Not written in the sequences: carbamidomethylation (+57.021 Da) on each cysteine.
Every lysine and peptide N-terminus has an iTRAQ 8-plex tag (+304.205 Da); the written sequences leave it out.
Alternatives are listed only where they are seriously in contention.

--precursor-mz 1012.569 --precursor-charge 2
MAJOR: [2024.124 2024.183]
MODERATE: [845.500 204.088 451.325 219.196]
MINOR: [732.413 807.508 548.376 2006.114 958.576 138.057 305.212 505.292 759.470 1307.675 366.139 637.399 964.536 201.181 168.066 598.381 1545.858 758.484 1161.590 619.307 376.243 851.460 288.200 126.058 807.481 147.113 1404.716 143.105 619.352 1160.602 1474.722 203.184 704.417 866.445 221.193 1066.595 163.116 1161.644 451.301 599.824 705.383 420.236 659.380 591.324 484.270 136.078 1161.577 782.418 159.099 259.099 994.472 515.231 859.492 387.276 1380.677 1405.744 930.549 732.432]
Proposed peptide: AENLLLGSDGLWK [firm, 99%]
Mods: only the fixed ones | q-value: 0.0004 | Order taken from the database: N3-L4, G7-D9, G10-L11
Fragment annotation:
845.500 b5
451.325 y1
732.413 b4
807.508 y4
958.576 b6
305.212 whole tag
505.292 b2
637.399 y2
376.243 b1
1066.595 y7
1161.644 y8-H2O

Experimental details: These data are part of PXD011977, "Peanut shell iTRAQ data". The sample originates from Arachis hypogaea. Sample details: run type: fraction series; material: shell; extract: high-pH reversed-phase peptide fraction; itraq channels: mixed treatment conditions. Digestion of the proteins employed trypsin. MS used: TripleTOF 5600.